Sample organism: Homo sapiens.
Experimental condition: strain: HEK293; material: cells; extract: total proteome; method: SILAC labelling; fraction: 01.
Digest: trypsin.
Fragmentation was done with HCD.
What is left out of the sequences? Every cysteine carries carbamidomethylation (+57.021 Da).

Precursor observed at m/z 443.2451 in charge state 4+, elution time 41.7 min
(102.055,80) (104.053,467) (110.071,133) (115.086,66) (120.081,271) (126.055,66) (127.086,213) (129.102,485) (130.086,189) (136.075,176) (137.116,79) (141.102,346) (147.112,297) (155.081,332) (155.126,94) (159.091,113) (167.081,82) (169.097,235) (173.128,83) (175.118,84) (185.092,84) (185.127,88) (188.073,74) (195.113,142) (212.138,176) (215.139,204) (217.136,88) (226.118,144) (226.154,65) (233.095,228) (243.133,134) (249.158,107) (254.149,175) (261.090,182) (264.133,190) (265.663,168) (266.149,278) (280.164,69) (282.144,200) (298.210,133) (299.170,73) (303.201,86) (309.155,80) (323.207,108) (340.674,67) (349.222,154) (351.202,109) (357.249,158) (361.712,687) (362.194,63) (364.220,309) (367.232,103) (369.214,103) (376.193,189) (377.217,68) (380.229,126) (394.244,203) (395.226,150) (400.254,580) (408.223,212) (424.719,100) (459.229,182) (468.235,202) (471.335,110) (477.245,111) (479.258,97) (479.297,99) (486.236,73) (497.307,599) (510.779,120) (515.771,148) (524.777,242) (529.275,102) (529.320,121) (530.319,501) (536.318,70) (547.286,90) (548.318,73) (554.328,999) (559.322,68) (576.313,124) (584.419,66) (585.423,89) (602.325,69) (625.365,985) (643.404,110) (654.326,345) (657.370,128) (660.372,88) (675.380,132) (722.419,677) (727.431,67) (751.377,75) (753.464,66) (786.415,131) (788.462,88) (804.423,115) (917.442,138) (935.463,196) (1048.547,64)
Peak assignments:
| m/z | ion |
|---|---|
| 147.112 | y1 |
| 303.201 | y3 |
| 400.254 | y4 |
| 497.307 | y5 |
| 249.158 | y5(2+) |
| 554.328 | y6 |
| 625.365 | y7 |
| 722.419 | y8 |
| 361.712 | y8(2+) |
| 261.090 | b2 |
| 486.236 | b4 |
| 654.326 | b6 |
| 751.377 | b7 |
| 376.193 | b7(2+) |
| 424.719 | b8(2+) |
| 935.463 | b9 |
| 468.235 | b9(2+) |
| 1048.547 | b10 |
| 524.777 | b10(2+) |
| 129.102 | y1-H2O |
| 130.086 | y1-NH3 |
| 459.229 | b9-H2O(2+) |
| 515.771 | b10-H2O(2+) |
| 233.095 | a2 |
| 127.086 | internal GP-CO |
| 141.102 | internal PA-CO |
| 155.081 | internal GP |
| 167.081 | internal PS-H2O |
| 169.097 | internal PA |
| 185.092 | internal PS |
| 195.113 | internal PP |
| 226.118 | internal PAG |
| 226.154 | internal KP |
| 254.149 | internal PGV |
| 264.133 | internal PPS-H2O |
| 266.149 | internal PPA |
| 282.144 | internal PPS |
| 309.155 | internal GPPG |
| 323.207 | internal KPP |
| 351.202 | internal PPGV |
| 369.214 | internal SLPA |
| 394.244 | internal KPPA |
| 395.226 | internal PPSL |
| 477.245 | internal PAGPPG |
| 547.286 | internal PPAPPS |
| 102.055 | immonium E |
| 104.053 | immonium M |
Assignment: MEKPPAPPSLPAGPPGVK
Match confidence: 99%
Modifications: none
Chemical formula: C81H132N20O22S
Share of listed intensity explained: 65%